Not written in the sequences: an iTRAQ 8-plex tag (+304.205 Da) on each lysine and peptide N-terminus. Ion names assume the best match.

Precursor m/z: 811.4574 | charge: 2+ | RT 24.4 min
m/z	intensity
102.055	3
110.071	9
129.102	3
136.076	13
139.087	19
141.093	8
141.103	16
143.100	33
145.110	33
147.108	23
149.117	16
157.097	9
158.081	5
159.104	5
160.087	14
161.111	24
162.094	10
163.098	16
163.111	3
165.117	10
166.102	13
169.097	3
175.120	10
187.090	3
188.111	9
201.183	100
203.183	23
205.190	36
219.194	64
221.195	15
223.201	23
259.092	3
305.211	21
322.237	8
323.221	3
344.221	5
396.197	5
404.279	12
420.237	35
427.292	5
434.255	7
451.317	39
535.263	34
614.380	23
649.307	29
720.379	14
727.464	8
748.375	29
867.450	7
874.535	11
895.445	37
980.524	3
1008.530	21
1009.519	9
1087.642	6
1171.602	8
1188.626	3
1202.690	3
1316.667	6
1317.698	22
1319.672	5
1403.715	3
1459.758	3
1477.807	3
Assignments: y1 +K 451.32, y2 +Y 614.38, y3 +I 727.46, y4 +F 874.54, y6 +NV 1087.64, b1 +D 420.24, b2 +D 535.26, b3 +N 649.31, b4 +V 748.38, b5 +F 895.45, b6 +I 1008.53, a4 720.38, a5 867.45, Imm-Y 136.08, intact tag 305.21
Sequence: DDNVFIYK
Confidence: 0.99
Mods: only the fixed ones; Molecular formula: C61[13C]14H116N16[15N]2O21; Calculated monoisotopic mass: 1620.8973 Da; Error: +1.8 ppm; Share of listed intensity explained: 33%; Bonds covered: 7 of 7; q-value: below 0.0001; Source protein: Hemopexin (A0A3Q1ENM3); Position in protein: 306-313

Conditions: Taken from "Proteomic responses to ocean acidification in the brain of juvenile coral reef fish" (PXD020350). Source species: Acanthochromis polyacanthus. The study examines how elevated CO2 (short-term, long-term developmental and inter-generational exposure) affects the brain proteome of 5-week-old juvenile spiny damselfish whose parents were either behaviourally sensitive or tolerant to elevated CO2. Pools of three brains per treatment and parental phenotype were labelled with iTRAQ 8-plex, giving two experiments (two family lines) each mixing four CO2 treatments for two parental phenotypes. Recorded for this sample: material: whole brain; time: juvenile, 5 weeks old; extract: protein, tryptic peptides, SCX fractionated; mixed channels: control and elevated CO2 (short-term, long-term, inter-generational) for sensitive and tolerant parental phenotypes. The protease here was trypsin. Analysis was carried out on Q Exactive HF.